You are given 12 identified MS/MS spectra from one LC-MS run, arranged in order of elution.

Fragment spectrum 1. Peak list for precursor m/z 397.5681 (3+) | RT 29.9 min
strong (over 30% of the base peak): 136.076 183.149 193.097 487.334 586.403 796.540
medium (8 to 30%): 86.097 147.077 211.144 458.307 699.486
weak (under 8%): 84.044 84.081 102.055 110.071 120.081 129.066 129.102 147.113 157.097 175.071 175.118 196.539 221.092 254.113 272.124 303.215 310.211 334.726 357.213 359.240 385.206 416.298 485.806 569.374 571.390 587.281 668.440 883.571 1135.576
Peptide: GYSSPIVALRK, 0.99
Bonds covered: 9 of 10
Explained peaks:
ion	m/z
y(1)	147.113
y(2)	303.215
y(3)	416.298
y(4)	487.334
y(5)	586.403
y(6)	699.486
y(7)	796.540
y(8)	883.571
y(9)(2+)	485.806
b(2)	221.092
y(1)-18	129.102
y(5)-17	569.374
b(6)-18	587.281
a(2)	193.097
SS-28 internal	147.077
SS internal	175.071
PI-28 internal	183.149
PI internal	211.144
SSP-18 internal	254.113
SSP internal	272.124
PIV internal	310.211
SSPI internal	385.206
imm. K-17	84.081
imm. L/I	86.097
imm. Y	136.076

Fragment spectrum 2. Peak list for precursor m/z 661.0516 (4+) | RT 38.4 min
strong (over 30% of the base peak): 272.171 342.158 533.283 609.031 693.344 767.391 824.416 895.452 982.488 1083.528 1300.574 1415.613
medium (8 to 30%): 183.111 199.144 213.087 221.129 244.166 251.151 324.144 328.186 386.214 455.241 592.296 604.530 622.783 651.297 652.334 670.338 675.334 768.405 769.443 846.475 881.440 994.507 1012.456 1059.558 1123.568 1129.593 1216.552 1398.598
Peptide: GFHIHTFGDNTNGC[Carbamidomethyl]TSAGPHFNPR, 0.99
Bonds covered: 16 of 23
Explained peaks:
ion	m/z
y(2)	272.171
y(3)	386.214
y(4)	533.283
y(5)	670.338
y(6)	767.391
y(7)	824.416
y(8)	895.452
y(9)	982.488
y(10)	1083.528
y(12)	1300.574
b(3)	342.158
b(4)	455.241
b(5)	592.296
b(6)	693.344
b(9)	1012.456
b(13)	1398.598
b(3)-18	324.144
b(6)-18	675.334
HI internal	251.151

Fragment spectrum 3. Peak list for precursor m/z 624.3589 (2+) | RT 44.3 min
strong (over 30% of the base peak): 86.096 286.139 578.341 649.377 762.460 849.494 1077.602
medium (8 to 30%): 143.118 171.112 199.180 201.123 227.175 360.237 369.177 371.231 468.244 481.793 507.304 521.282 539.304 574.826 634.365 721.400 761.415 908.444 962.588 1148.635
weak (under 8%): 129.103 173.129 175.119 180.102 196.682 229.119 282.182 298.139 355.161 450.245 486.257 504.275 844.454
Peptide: VADLSLAAFGRK, 0.99
Bonds covered: 9 of 11
Explained peaks:
ion	m/z
y(3)	360.237
y(4)	507.304
y(5)	578.341
y(6)	649.377
y(7)	762.460
y(8)	849.494
y(9)	962.588
y(9)(2+)	481.793
y(10)	1077.602
y(10)(2+)	539.304
y(11)	1148.635
y(11)(2+)	574.826
b(2)	171.112
b(3)	286.139
b(5)	486.257
y(1)-18	129.103
b(5)-18	468.244
a(2)	143.118
LS-28 internal	173.129
LS internal	201.123
DL internal	229.119
imm. L/I	86.096

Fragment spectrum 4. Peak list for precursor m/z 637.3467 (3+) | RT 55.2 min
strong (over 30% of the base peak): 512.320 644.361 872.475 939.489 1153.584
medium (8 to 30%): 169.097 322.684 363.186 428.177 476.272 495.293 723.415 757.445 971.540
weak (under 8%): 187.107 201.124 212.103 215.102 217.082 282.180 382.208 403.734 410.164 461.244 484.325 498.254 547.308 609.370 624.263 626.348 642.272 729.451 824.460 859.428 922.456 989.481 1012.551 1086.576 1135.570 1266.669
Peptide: KGVNLPNTDVDLPALSEK, 0.99
Bonds covered: 11 of 17
Explained peaks:
ion	m/z
y(3)	363.186
y(4)	476.272
y(5)	547.308
y(6)	644.361
y(6)(2+)	322.684
y(7)	757.445
y(8)	872.475
y(9)	971.540
y(10)	1086.576
b(5)	512.320
b(6)	609.370
b(7)	723.415
b(8)	824.460
b(9)	939.489
b(11)	1153.584
b(12)	1266.669
y(6)-18	626.348
b(2)-17	169.097
b(4)-17	382.208
b(5)-17	495.293
b(8)-18(2+)	403.734
b(9)-17	922.456
b(9)-18(2+)	461.244
b(11)-18	1135.570
a(5)	484.325
DV-28 internal	187.107
LS internal	201.124
PN internal	212.103
DV internal	215.102
TD internal	217.082
LPA internal	282.180
PNTD internal	428.177
PALSE internal	498.254
PNTDVD internal	642.272

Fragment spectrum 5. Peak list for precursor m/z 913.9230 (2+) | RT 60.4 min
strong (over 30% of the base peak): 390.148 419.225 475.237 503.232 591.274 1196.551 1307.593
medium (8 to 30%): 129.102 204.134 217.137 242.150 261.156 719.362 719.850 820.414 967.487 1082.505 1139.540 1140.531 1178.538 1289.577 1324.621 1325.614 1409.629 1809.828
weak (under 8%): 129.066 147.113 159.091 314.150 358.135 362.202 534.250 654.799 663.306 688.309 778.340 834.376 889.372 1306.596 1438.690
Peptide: [Gln->pyro-Glu]-QFMIQGGDFTKGDGTGGK, 0.99
Bonds covered: 15 of 17
Explained peaks:
ion	m/z
y(1)	147.113
y(2)	204.134
y(3)	261.156
y(4)	362.202
y(5)	419.225
y(6)	534.250
y(7)	591.274
y(8)	719.362
y(9)	820.414
y(10)	967.487
y(11)	1082.505
y(12)	1139.540
y(13)	1196.551
y(14)	1324.621
b(3)	390.148
b(4)	503.232
b(6)	688.309
y(1)-18	129.102
y(10)-18(2+)	475.237
y(13)-18	1178.538
y(14)-18	1306.596
y(14)-17	1307.593
IQ internal	242.150
QGGD internal	358.135

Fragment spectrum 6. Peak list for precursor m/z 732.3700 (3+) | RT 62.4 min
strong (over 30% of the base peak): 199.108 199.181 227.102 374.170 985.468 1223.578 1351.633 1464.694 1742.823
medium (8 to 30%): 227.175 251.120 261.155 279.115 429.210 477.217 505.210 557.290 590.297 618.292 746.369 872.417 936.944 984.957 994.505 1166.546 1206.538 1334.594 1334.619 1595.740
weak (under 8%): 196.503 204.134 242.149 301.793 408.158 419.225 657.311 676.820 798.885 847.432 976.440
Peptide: IIPEFMLQGGDFTRGNGTGGK, 0.99
Bonds covered: 13 of 20
Explained peaks:
ion	m/z
y(2)	204.134
y(3)	261.155
y(5)	419.225
y(7)	590.297
y(9)	847.432
y(10)	994.505
y(12)	1166.546
y(13)	1223.578
y(14)	1351.633
y(15)	1464.694
y(16)	1595.740
y(17)	1742.823
y(19)(2+)	984.957
b(2)	227.175
y(13)-17	1206.538
y(14)-17	1334.619
y(19)-17(2+)	976.440
a(2)	199.181
PE-28 internal	199.108
PE internal	227.102
LQ internal	242.149
FM-28 internal	251.120
FM internal	279.115
PEF internal	374.170
EFM internal	408.158
PEFM internal	505.210
PEFML internal	618.292

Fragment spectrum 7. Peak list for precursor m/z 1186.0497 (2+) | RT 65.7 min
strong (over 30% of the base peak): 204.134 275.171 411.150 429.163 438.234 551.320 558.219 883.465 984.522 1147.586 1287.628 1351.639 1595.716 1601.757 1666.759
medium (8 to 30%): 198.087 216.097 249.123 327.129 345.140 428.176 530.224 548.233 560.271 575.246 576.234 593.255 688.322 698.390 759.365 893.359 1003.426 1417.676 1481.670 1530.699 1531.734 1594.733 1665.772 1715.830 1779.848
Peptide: QSETFIANEGM[Oxidation]YTGQFIYAGK, 0.99
Bonds covered: 14 of 20
Explained peaks:
ion	m/z
y(2)	204.134
y(3)	275.171
y(4)	438.234
y(5)	551.320
y(6)	698.390
y(8)	883.465
y(9)	984.522
y(10)	1147.586
y(12)	1351.639
y(14)	1594.733
y(15)	1665.772
b(2)	216.097
b(3)	345.140
b(5)	593.255
y(15)-64	1601.757
b(2)-18	198.087
b(3)-18	327.129
b(4)-18	428.176
b(4)-17	429.163
b(5)-18	575.246
b(5)-17	576.234
b(6)-18	688.322
b(7)-18	759.365
b(9)-17	1003.426
TF internal	249.123

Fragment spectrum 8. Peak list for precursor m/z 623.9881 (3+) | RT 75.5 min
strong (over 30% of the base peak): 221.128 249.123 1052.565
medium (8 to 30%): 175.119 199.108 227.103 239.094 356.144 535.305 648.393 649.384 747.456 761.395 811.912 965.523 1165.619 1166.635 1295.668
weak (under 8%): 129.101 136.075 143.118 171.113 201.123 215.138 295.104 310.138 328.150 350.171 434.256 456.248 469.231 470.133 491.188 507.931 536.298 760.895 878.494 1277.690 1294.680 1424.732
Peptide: TFTPEEISSMVLTKMR, 0.99
Bonds covered: 11 of 15
Explained peaks:
ion	m/z
y(1)	175.119
y(3)	434.256
y(4)	535.305
y(5)	648.393
y(6)	747.456
y(7)	878.494
y(8)	965.523
y(9)	1052.565
y(11)	1294.680
y(13)(2+)	760.895
b(2)	249.123
b(3)	350.171
a(2)	221.128
TP-28 internal	171.113
TP internal	199.108
IS internal	201.123
LT internal	215.138
PE internal	227.103
TPE-18 internal	310.138
TPE internal	328.150
PEE internal	356.144
PEEI internal	469.231

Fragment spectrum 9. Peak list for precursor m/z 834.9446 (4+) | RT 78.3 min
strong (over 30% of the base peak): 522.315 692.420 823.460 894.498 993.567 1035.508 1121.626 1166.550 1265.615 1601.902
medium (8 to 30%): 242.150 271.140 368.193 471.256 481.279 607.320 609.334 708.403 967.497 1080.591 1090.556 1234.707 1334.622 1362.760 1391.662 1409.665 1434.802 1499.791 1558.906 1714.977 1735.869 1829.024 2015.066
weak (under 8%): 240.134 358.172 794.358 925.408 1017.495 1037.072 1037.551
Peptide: LQVEHPTTEMVSGVNLPAAQLQVAMGIPLHR, 0.99
Bonds covered: 17 of 30
Explained peaks:
ion	m/z
y(4)	522.315
y(6)	692.420
y(7)	823.460
y(8)	894.498
y(9)	993.567
y(10)	1121.626
y(11)	1234.707
y(12)	1362.760
y(15)	1601.902
y(16)	1714.977
y(17)	1829.024
b(2)	242.150
b(5)	607.320
b(9)	1035.508
b(10)	1166.550
b(11)	1265.615
b(13)	1409.665
b(16)	1735.869
b(9)-18	1017.495
b(13)-18	1391.662
PAA internal	240.134
GVN internal	271.140
SGVN internal	358.172
PAAQ internal	368.193
PAAQL internal	481.279
PAAQLQ internal	609.334

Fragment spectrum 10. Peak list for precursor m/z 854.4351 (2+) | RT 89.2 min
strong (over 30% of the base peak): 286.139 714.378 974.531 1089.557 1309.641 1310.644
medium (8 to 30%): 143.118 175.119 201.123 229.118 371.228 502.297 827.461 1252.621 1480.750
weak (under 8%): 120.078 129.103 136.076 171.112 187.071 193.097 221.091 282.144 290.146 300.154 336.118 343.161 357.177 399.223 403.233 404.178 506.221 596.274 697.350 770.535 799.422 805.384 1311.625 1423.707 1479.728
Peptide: VEGIGYDFIPDVLDR, 0.99
Bonds covered: 12 of 14
Explained peaks:
ion	m/z
y(1)	175.119
y(2)	290.146
y(3)	403.233
y(4)	502.297
y(6)	714.378
y(7)	827.461
y(8)	974.531
y(9)	1089.557
y(10)	1252.621
y(11)	1309.641
b(2)	229.118
b(3)	286.139
b(4)	399.223
y(6)-17	697.350
a(2)	201.123
a(4)	371.228
GI-28 internal	143.118
GI internal	171.112
EG internal	187.071
GY-28 internal	193.097
GY internal	221.091
EGI-18 internal	282.144
EGI internal	300.154
GYD internal	336.118
EGIG internal	357.177
imm. Y	136.076
y(11) isotope	1310.644

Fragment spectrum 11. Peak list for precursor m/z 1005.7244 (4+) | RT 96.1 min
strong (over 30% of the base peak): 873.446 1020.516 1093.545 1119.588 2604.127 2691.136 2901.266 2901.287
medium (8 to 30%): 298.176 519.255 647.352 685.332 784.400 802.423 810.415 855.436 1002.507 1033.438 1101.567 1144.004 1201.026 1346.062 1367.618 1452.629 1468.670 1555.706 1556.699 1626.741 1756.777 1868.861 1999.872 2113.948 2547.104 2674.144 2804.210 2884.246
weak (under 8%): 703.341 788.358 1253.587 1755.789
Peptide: VGYNPATVAFVPISGFNGDNMLEASTNC[Carbamidomethyl]PWYKGWEK, 0.99
Bonds covered: 20 of 35
Explained peaks:
ion	m/z
y(4)	519.255
y(5)	647.352
y(6)	810.415
y(8)	1093.545
y(9)	1253.587
y(10)	1367.618
y(11)	1468.670
y(12)	1555.706
y(13)	1626.741
y(14)	1755.789
y(15)	1868.861
y(17)	2113.948
y(21)	2547.104
y(22)	2604.127
y(23)	2691.136
y(24)	2804.210
y(25)	2901.287
b(7)	703.341
b(9)	873.446
b(10)	1020.516
b(11)	1119.588
y(23)-17	2674.144
y(25)-17	2884.246
b(7)-18	685.332
b(8)-18	784.400
b(9)-18	855.436
b(10)-18	1002.507
b(11)-18	1101.567
PIS internal	298.176
y(12) isotope	1556.699

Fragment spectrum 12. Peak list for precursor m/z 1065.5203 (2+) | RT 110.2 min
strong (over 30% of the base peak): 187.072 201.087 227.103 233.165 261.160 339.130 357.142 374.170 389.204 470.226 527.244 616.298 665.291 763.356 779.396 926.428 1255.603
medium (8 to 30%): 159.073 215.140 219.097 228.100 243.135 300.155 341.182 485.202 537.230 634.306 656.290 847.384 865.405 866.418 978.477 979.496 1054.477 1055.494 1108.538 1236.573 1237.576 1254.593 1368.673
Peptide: FLEPEFYQSLIESGTLGEA, 0.99
Bonds covered: 9 of 18
Explained peaks:
ion	m/z
y(2)	219.097
y(4)	389.204
y(7)	634.306
b(2)	261.160
b(5)	616.298
b(6)	763.356
b(7)	926.428
b(8)	1054.477
b(10)	1254.593
y(2)-18	201.087
b(10)-18	1236.573
b(10)-17	1237.576
a(2)	233.165
LGE internal	300.155
PEF internal	374.170
PEFY internal	537.230
PEFYQ internal	665.291

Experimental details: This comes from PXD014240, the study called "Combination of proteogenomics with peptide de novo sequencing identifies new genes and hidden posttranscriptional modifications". The sample under study is from Sordaria macrospora. Sample details: strain: R19027 (wild type); genotype: wild type; genome: PRJNA391581; material: mycelium; time: 7 days; medium: BMM liquid medium; method: trypsin digestion, pH 8. The protease here was trypsin.